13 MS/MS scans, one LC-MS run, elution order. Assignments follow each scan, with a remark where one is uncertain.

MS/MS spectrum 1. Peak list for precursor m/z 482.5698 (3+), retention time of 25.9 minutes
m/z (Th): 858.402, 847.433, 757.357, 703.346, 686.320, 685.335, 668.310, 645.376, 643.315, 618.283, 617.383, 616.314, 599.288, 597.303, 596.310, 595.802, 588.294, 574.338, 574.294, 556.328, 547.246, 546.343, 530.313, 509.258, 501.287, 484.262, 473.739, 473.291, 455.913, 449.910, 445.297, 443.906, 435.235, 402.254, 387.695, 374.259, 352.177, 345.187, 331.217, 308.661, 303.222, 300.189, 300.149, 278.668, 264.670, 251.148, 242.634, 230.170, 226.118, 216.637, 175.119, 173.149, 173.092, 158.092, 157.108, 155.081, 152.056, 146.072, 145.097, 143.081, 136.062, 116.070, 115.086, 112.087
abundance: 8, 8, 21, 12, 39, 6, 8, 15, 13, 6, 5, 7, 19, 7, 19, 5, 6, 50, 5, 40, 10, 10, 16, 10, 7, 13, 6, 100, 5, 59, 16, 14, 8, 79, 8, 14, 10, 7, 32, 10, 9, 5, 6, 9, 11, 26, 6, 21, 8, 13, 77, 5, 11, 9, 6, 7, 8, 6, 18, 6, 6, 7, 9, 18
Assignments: {"175.119": "y1 +R", "216.637": "y3++ +TR", "331.217": "b1 +[+229.1629]-T", "402.254": "b2 +A", "473.291": "b3 +A", "574.338": "b4 +T", "645.376": "b5 +A", "847.433": "b7 +SD", "157.108": "y1-H2O", "158.092": "y1-NH3", "501.287": "y4-H3PO4", "251.148": "y4-H3PO4++", "616.314": "y5-H3PO4", "308.661": "y5-H3PO4++", "703.346": "y6-H3PO4", "352.177": "y6-H3PO4++", "387.695": "y7-H3PO4++", "473.739": "y9-H3PO4++", "509.258": "y10-H3PO4++", "556.328": "b4-H2O", "303.222": "a1", "374.259": "a2", "445.297": "a3", "546.343": "a4", "617.383": "a5", "449.910": "precursor-H3PO4+++", "115.086": "AA-CO internal", "143.081": "AA internal", "145.097": "AT-CO internal", "155.081": "AT-H2O internal", "173.092": "AT internal", "112.087": "Imm-R-NH3", "230.170": "tag ion"}
Top candidate: [+229.1629]-TAATASDS[+79.9663]TRR
How sure: 0.80
Runners-up: [+229.1629]-TAATASDST[+79.9663]RR 0.20

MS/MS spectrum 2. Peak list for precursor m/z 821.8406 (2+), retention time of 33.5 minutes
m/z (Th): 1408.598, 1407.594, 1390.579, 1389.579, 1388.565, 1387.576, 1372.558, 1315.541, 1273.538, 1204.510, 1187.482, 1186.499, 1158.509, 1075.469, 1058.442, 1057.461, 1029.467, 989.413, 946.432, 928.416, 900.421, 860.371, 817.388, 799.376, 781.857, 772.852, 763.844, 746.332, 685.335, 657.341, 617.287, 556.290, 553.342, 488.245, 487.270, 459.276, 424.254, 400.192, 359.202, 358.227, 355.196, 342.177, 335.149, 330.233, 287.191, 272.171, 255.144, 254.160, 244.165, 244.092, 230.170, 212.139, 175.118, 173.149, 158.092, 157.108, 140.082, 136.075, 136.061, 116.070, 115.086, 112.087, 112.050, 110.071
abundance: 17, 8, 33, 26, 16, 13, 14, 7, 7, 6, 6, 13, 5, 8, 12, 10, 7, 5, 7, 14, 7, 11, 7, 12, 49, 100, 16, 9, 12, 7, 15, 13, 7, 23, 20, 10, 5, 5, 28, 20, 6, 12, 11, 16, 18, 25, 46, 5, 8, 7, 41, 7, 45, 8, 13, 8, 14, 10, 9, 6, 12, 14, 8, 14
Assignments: {"175.118": "y1 +R", "272.171": "y2 +P", "359.202": "y3 +S", "488.245": "y4 +E", "617.287": "y5 +E", "746.332": "y6 +E", "860.371": "y7 +N", "989.413": "y8 +E", "287.191": "b1 +[+229.1629]-G", "358.227": "b2 +A", "487.270": "b3 +E", "157.108": "y1-H2O", "158.092": "y1-NH3", "254.160": "y2-H2O", "255.144": "y2-NH3", "342.177": "y3-NH3", "1058.442": "y9-H3PO4", "1187.482": "y10-H3PO4", "556.290": "b4-H3PO4", "685.335": "b5-H3PO4", "799.376": "b6-H3PO4", "928.416": "b7-H3PO4", "1057.461": "b8-H3PO4", "1186.499": "b9-H3PO4", "1273.538": "b10-H3PO4", "330.233": "a2", "459.276": "a3", "772.852": "precursor-H3PO4++", "244.092": "EN internal", "112.087": "Imm-R-NH3", "230.170": "tag ion"}
Top candidate: [+229.1629]-GAES[+79.9663]ENEEESPR
How sure: 0.99

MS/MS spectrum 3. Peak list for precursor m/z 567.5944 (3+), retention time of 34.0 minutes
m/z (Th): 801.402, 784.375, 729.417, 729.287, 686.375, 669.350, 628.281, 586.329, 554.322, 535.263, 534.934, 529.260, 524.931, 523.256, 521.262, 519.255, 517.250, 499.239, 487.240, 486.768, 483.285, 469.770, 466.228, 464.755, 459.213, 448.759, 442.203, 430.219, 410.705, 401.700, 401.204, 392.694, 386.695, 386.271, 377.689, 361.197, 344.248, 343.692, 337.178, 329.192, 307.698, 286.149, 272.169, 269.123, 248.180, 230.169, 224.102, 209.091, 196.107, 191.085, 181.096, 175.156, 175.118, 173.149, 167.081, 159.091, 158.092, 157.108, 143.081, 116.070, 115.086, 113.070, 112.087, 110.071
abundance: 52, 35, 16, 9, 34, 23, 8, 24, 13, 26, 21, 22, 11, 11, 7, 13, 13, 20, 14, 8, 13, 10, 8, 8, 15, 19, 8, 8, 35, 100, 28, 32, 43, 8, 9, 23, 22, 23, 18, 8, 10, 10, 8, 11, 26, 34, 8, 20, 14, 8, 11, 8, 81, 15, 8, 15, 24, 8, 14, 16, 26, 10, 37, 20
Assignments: {"175.118": "y1 +R", "361.197": "y2 +W", "386.271": "b1 +[+229.1629]-R", "686.375": "b5", "343.692": "b5++", "801.402": "b6 +D", "401.204": "b6++", "157.108": "y1-H2O", "158.092": "y1-NH3", "430.219": "y3-H3PO4", "517.250": "y4-H3PO4", "337.178": "y5-H3PO4++", "401.700": "y6-H3PO4++", "459.213": "y7-H3PO4++", "483.285": "b3-NH3", "554.322": "b4-NH3", "669.350": "b5-NH3", "784.375": "b6-NH3", "392.694": "b6-NH3++", "535.263": "b8-NH3++", "534.934": "precursor-H3PO4+++", "286.149": "ER internal", "112.087": "Imm-R-NH3", "159.091": "Imm-W", "230.169": "tag ion"}
Top candidate: [+229.1629]-RGGADDERSS[+79.9663]WR
How sure: 0.70
Runners-up: [+229.1629]-RGGADDERS[+79.9663]SWR 0.30

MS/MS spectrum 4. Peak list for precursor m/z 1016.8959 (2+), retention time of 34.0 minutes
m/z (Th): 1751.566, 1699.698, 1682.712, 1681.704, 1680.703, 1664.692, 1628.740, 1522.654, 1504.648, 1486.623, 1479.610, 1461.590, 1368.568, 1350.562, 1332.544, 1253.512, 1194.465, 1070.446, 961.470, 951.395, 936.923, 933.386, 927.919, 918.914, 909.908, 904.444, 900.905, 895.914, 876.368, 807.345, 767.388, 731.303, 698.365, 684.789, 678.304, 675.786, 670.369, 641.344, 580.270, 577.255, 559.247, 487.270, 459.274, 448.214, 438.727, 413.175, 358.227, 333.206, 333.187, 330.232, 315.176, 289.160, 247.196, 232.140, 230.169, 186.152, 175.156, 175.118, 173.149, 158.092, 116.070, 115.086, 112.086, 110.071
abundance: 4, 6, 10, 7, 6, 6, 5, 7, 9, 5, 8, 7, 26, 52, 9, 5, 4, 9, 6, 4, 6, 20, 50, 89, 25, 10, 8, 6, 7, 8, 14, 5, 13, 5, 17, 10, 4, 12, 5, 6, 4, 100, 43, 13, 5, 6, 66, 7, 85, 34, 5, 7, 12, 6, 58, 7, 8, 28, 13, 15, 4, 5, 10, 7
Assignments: {"175.118": "y1 +R", "232.140": "y2 +G", "333.187": "y3 +T", "448.214": "y4 +D", "577.255": "y5 +E", "678.304": "y6 +T", "807.345": "y7 +E", "358.227": "b1 +[+229.1629]-Q", "487.270": "b2 +E", "641.344": "b4 +PG", "698.365": "b5 +G", "158.092": "y1-NH3", "315.176": "y3-H2O", "559.247": "y5-H2O", "876.368": "y8-H3PO4", "933.386": "y9-H3PO4", "1070.446": "y10-H3PO4", "767.388": "b6-H3PO4", "904.444": "b7-H3PO4", "961.470": "b8-H3PO4", "330.232": "a1", "459.274": "a2", "670.369": "a5", "110.071": "Imm-H", "112.086": "Imm-R-NH3", "230.169": "tag ion"}
Top candidate: [+229.1629]-QEPGGS[+79.9663]HGS[+79.9663]ETEDTGR
How sure: 0.99

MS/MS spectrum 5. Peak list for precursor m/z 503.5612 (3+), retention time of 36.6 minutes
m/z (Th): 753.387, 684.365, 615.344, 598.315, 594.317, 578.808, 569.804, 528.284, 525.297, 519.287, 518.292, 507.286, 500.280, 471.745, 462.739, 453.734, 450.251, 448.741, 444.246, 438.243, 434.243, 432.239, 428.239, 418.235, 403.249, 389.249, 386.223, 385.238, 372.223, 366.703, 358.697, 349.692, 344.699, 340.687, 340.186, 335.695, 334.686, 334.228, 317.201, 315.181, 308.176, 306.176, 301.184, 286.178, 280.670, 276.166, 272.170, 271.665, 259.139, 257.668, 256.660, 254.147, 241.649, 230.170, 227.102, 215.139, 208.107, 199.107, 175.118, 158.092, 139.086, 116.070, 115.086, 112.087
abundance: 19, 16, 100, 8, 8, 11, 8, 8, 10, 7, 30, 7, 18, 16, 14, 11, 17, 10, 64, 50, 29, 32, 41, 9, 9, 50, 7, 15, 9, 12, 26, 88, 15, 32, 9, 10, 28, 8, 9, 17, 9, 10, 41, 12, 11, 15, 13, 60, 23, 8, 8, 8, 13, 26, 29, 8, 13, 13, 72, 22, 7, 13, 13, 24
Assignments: {"175.118": "y1 +R", "276.166": "y2 +T", "389.249": "y3 +L", "518.292": "y4 +E", "615.344": "y5 +P", "308.176": "y5++", "317.201": "b1 +[+229.1629]-S", "158.092": "y1-NH3", "259.139": "y2-NH3", "372.223": "y3-NH3", "500.280": "y4-H2O", "598.315": "y5-NH3", "684.365": "y6-H3PO4", "386.223": "b2-H3PO4", "271.665": "b3-H3PO4++", "315.181": "b4-H3PO4++", "340.186": "PEL internal", "112.087": "Imm-R-NH3", "230.170": "tag ion"}
Top candidate: [+229.1629]-SS[+79.9663]RSS[+79.9663]PELTR
How sure: 0.55
Runners-up: [+229.1629]-SSRS[+79.9663]S[+79.9663]PELTR 0.40

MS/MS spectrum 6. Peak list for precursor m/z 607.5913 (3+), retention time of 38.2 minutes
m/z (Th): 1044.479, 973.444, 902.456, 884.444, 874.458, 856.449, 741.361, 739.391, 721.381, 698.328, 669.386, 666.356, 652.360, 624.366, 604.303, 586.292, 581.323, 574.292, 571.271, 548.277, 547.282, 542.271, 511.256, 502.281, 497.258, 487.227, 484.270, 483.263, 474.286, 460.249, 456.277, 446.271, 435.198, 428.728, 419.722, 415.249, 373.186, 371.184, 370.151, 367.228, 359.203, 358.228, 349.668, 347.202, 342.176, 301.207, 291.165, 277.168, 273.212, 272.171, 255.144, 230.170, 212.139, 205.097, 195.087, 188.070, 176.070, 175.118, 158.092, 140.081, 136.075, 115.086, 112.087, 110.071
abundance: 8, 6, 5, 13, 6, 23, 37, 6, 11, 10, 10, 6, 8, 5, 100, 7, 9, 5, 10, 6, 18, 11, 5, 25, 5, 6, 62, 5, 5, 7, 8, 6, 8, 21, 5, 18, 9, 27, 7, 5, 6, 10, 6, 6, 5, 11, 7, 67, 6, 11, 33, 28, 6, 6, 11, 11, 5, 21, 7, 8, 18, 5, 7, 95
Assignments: {"175.118": "y1 +R", "272.171": "y2 +P", "359.203": "y3 +S", "460.249": "y4 +T", "547.282": "y5 +S", "604.303": "y6 +G", "741.361": "y7 +H", "371.184": "y7++", "301.207": "b1 +[+229.1629]-A", "358.228": "b2 +G", "415.249": "b3 +G", "158.092": "y1-NH3", "255.144": "y2-NH3", "342.176": "y3-NH3", "586.292": "y6-H2O", "973.444": "y9-H3PO4", "487.227": "y9-H3PO4++", "1044.479": "y10-H3PO4", "571.271": "y11-H3PO4++", "484.270": "b4-H3PO4", "581.323": "b5-H3PO4", "652.360": "b6-H3PO4", "273.212": "a1", "195.087": "HG internal", "110.071": "Imm-H", "112.087": "Imm-R-NH3", "136.075": "Imm-Y", "230.170": "tag ion"}
Top candidate: [+229.1629]-AGGS[+79.9663]PAS[+79.9663]YHGSTSPR
How sure: 0.98

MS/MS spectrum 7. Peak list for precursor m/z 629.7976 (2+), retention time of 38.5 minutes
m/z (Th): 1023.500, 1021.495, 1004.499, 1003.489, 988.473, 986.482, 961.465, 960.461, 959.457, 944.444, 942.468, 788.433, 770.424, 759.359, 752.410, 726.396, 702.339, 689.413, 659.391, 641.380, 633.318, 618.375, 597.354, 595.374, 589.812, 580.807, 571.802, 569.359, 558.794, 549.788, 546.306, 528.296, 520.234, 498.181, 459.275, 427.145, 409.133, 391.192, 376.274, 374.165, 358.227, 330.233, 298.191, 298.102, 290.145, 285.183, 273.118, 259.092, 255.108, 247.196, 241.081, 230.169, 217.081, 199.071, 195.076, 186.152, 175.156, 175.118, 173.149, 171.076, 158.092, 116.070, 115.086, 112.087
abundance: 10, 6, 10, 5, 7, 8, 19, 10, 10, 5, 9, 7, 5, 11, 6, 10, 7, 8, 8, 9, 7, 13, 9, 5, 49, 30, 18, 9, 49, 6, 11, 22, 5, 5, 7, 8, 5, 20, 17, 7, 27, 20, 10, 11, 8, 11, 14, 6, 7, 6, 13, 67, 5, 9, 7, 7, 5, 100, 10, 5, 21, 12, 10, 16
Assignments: {"175.118": "y1 +R", "290.145": "y2 +D", "391.192": "y3 +T", "520.234": "y4 +E", "633.318": "y5 +I", "358.227": "b1 +[+229.1629]-Q", "459.275": "b2 +T", "158.092": "y1-NH3", "273.118": "y2-NH3", "374.165": "y3-NH3", "702.339": "y6-H3PO4", "528.296": "b3-H3PO4", "641.380": "b4-H3PO4", "770.424": "b5-H3PO4", "330.233": "a1", "580.807": "precursor-H3PO4++", "112.087": "Imm-R-NH3", "230.169": "tag ion"}
Top candidate: [+229.1629]-QTS[+79.9663]IETDR
How sure: 0.98

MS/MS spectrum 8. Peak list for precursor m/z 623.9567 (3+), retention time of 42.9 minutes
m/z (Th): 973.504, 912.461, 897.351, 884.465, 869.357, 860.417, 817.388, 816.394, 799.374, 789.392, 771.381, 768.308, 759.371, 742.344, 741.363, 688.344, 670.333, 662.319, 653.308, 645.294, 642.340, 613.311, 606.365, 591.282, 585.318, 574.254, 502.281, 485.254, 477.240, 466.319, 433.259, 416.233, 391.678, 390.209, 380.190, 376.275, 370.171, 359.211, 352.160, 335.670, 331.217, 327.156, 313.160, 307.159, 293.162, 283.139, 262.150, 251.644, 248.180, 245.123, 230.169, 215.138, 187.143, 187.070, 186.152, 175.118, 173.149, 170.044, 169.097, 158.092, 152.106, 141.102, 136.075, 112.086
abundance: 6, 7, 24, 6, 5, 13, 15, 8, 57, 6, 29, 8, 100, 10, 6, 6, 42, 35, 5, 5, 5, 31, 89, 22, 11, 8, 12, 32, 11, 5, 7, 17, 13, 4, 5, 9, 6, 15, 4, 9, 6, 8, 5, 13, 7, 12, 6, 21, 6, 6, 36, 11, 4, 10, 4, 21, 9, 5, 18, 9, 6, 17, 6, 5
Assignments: {"175.118": "y1 +R", "262.150": "y2 +S", "390.209": "y3 +Q", "477.240": "y4 +S", "591.282": "y5 +N", "662.319": "y6 +A", "759.371": "y7 +P", "380.190": "y7++", "860.417": "y8 +T", "973.504": "y9 +L", "359.211": "b1 +[+229.1629]-E", "416.233": "b2 +G", "768.308": "b5 +S[+79.9663]QG", "897.351": "b6 +E", "158.092": "y1-NH3", "245.123": "y2-NH3", "574.254": "y5-NH3", "645.294": "y6-NH3", "741.363": "y7-H2O", "742.344": "y7-NH3", "485.254": "b3-H3PO4", "613.311": "b4-H3PO4", "670.333": "b5-H3PO4", "799.374": "b6-H3PO4", "912.461": "b7-H3PO4", "331.217": "a1", "869.357": "a6", "141.102": "PA-CO internal", "169.097": "PA internal", "187.070": "GE internal", "187.143": "LT-CO internal", "215.138": "LT internal", "283.139": "PAN internal", "370.171": "PANS internal", "112.086": "Imm-R-NH3", "230.169": "tag ion"}
Top candidate: [+229.1629]-EGS[+79.9663]QGELTPANSQSR
How sure: 0.99

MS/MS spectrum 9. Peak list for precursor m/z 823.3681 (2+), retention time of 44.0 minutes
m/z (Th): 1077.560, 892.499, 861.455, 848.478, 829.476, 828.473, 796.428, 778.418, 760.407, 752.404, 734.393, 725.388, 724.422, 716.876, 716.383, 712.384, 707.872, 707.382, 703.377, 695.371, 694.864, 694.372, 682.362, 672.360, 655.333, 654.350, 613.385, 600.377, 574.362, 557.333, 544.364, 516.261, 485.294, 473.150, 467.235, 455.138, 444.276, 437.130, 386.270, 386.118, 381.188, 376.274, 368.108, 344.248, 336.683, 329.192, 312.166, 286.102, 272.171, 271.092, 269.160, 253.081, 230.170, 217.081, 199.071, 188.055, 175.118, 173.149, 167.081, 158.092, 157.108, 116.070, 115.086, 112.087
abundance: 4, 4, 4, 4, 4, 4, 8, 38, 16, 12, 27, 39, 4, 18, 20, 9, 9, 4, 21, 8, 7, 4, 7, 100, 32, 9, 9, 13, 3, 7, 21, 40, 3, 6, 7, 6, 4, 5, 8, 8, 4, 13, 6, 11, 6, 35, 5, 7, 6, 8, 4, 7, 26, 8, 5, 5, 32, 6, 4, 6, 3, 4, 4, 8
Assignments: {"175.118": "y1 +R", "329.192": "y3 +PG", "386.270": "b1 +[+229.1629]-R", "557.333": "b3 +GN", "672.360": "b4 +D", "157.108": "y1-H2O", "158.092": "y1-NH3", "312.166": "y3-NH3", "654.350": "b4-H2O", "655.333": "b4-NH3", "112.087": "Imm-R-NH3", "230.170": "tag ion"}
Top candidate: [+229.1629]-RGNDPLTS[+79.9663]S[+79.9663]PGR
How sure: 0.40
Runners-up: [+229.1629]-RGNDPLT[+79.9663]SS[+79.9663]PGR 0.40

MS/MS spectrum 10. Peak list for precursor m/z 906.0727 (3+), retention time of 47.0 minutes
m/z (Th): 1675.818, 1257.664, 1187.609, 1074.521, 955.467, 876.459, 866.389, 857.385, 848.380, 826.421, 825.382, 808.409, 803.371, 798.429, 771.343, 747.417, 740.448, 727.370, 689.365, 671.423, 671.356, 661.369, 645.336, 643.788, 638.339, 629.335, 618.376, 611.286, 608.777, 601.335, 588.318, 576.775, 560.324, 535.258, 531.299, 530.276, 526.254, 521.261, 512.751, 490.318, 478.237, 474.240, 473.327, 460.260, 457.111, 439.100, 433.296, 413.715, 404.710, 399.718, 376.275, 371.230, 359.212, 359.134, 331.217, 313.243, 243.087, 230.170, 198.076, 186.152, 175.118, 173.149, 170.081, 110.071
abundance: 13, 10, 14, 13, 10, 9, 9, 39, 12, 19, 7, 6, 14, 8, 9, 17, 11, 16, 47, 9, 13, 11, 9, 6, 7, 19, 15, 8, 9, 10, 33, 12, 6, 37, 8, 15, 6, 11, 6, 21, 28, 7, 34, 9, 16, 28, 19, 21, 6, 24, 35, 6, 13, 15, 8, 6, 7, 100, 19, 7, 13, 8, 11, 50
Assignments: {"376.275": "y1 +K[+229.1629]", "490.318": "y2 +N", "618.376": "y3 +Q", "747.417": "y4 +E", "876.459": "y5 +E", "359.212": "b1 +[+229.1629]-E", "460.260": "b2 +T", "588.318": "b3 +Q", "689.365": "b4 +T", "826.421": "b5 +H", "413.715": "b5++", "955.467": "b6 +E", "478.237": "b6++", "535.258": "b7++ +N", "608.777": "b8++ +M[+15.9949]", "1074.521": "y7-H3PO4", "1187.609": "y8-H3PO4", "671.356": "b4-H2O", "808.409": "b5-H2O", "404.710": "b5-H2O++", "526.254": "b7-H2O++", "331.217": "a1", "560.324": "a3", "661.369": "a4", "798.429": "a5", "110.071": "Imm-H", "230.170": "tag ion"}
Top candidate: [+229.1629]-ETQTHENM[+15.9949]SQLS[+79.9663]EEEQNK[+229.1629]
How sure: 0.90

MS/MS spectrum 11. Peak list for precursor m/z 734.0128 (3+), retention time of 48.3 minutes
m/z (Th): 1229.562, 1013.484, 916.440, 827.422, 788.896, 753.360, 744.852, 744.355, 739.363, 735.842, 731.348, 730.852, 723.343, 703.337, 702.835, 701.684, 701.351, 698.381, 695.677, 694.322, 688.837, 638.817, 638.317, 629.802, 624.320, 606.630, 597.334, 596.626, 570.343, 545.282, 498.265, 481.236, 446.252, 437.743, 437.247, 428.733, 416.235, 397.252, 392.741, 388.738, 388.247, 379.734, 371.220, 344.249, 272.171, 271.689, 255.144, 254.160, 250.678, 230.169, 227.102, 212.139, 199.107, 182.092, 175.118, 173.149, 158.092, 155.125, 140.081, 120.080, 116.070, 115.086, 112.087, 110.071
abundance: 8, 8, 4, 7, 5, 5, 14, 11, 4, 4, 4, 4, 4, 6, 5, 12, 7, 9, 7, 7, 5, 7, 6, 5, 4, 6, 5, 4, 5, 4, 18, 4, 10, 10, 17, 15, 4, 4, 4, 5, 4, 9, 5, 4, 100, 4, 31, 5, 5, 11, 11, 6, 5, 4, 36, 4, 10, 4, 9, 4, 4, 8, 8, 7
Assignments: {"175.118": "y1 +R", "272.171": "y2 +P", "498.265": "y4 +PE", "597.334": "y5 +V", "698.381": "y6 +T", "827.422": "y7 +E", "1013.484": "y9 +GE", "1229.562": "y11 +SE", "271.689": "b2++ +[+229.1629]-RR", "158.092": "y1-NH3", "254.160": "y2-H2O", "255.144": "y2-NH3", "481.236": "y4-NH3", "379.734": "b4-H3PO4++", "437.247": "b5-H3PO4++", "545.282": "b7-H3PO4++", "638.317": "b9-H3PO4++", "702.835": "b10-H3PO4++", "753.360": "b11-H3PO4++", "701.351": "precursor-H3PO4+++", "199.107": "PE-CO internal", "227.102": "PE internal", "112.087": "Imm-R-NH3", "120.080": "Imm-F", "230.169": "tag ion", "638.817": "b9-H3PO4++ isotope", "701.684": "precursor-H3PO4+++ isotope", "703.337": "b10-H3PO4++ isotope"}
Top candidate: [+229.1629]-RRFS[+79.9663]DSEGEETVPEPR
How sure: 0.95

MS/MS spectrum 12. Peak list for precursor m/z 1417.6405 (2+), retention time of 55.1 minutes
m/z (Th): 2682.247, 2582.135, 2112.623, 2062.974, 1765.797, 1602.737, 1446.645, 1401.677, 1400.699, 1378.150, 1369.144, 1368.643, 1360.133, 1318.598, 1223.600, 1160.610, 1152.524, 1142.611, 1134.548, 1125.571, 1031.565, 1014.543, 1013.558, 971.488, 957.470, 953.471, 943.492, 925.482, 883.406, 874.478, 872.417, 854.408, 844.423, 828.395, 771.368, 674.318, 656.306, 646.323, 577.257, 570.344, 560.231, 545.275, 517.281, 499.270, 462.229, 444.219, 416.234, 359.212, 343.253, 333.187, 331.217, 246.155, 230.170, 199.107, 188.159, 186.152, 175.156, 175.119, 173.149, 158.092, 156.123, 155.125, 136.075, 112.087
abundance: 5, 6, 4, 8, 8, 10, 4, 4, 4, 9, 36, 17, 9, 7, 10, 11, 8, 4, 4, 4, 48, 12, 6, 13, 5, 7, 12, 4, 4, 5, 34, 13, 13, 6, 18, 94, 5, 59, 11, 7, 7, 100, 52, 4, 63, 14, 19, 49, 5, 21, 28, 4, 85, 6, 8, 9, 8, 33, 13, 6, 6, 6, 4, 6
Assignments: {"175.119": "y1 +R", "246.155": "y2 +A", "333.187": "y3 +S", "462.229": "y4 +E", "577.257": "y5 +D", "1031.565": "y7 +PK[+229.1629]", "1160.610": "y8 +E", "359.212": "b1 +[+229.1629]-E", "416.234": "b2 +G", "545.275": "b3 +E", "674.318": "b4 +E", "771.368": "b5 +P", "872.417": "b6 +T", "971.488": "b7 +V", "1134.548": "b8 +Y", "158.092": "y1-NH3", "444.219": "y4-H2O", "560.231": "y5-NH3", "1013.558": "y7-H2O", "1014.543": "y7-NH3", "1401.677": "y10-NH3", "1602.737": "y12-H3PO4", "1765.797": "y13-H3PO4", "883.406": "y13-H3PO4++", "2062.974": "y16-H3PO4", "656.306": "b4-H2O", "854.408": "b6-H2O", "953.471": "b7-H2O", "1318.598": "b10-H3PO4", "331.217": "a1", "517.281": "a3", "646.323": "a4", "844.423": "a6", "943.492": "a7", "1368.643": "precursor-H3PO4++", "199.107": "PT internal", "570.344": "PK[+229.1629]D internal", "112.087": "Imm-R-NH3", "136.075": "Imm-Y", "230.170": "tag ion", "1369.144": "precursor-H3PO4++ isotope"}
Top candidate: [+229.1629]-EGEEPTVYS[+79.9663]DEEEPK[+229.1629]DESAR
How sure: 0.99

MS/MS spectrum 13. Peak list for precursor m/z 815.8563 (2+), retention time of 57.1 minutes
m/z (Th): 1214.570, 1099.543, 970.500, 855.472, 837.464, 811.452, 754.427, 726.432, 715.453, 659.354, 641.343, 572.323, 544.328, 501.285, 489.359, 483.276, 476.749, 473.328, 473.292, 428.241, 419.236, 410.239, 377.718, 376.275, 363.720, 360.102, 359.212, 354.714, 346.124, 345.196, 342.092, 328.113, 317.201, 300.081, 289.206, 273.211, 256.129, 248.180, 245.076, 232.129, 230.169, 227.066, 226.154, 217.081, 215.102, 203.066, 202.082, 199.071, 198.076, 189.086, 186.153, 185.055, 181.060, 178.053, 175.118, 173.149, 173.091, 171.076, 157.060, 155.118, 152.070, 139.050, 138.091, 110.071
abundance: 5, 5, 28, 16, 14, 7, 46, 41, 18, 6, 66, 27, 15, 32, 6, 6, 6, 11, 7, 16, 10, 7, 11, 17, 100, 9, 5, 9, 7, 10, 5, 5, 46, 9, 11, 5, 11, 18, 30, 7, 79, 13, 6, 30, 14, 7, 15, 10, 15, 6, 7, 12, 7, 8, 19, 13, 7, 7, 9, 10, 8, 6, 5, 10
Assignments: {"232.129": "y2 +NV", "317.201": "b1 +[+229.1629]-S", "501.285": "b3 +PS", "572.323": "b4 +A", "215.102": "y2-NH3", "483.276": "b3-H2O", "641.343": "b5-H3PO4", "754.427": "b6-H3PO4", "855.472": "b7-H3PO4", "970.500": "b8-H3PO4", "1099.543": "b9-H3PO4", "1214.570": "b10-H3PO4", "289.206": "a1", "473.292": "a3", "544.328": "a4", "256.129": "PSA internal", "328.113": "TDE-H2O internal", "342.092": "DED-H2O internal", "346.124": "TDE internal", "360.102": "DED internal", "230.169": "tag ion"}
Top candidate: [+229.1629]-SPSAS[+79.9663]ITDEDSNV
How sure: 0.75
Runners-up: [+229.1629]-SPSASIT[+79.9663]DEDSNV 0.25

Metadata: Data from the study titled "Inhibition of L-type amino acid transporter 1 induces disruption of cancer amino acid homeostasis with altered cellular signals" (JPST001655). The sample material stems from Homo sapiens. Tryptic phosphopeptides enriched by Fe(III)-IMAC, TMT 10-plex labeled, mixed, high pH C18 fractionated; nano LC-MS/MS on Q Exactive, MS2-based TMT quantitation. Sample details: material: biliary tract cancer cells; strain: KKU-100; time: 15 min; extract: Fe(III)-IMAC phosphopeptide enrichment. Peptides were generated by digestion with trypsin. Recorded on Q Exactive.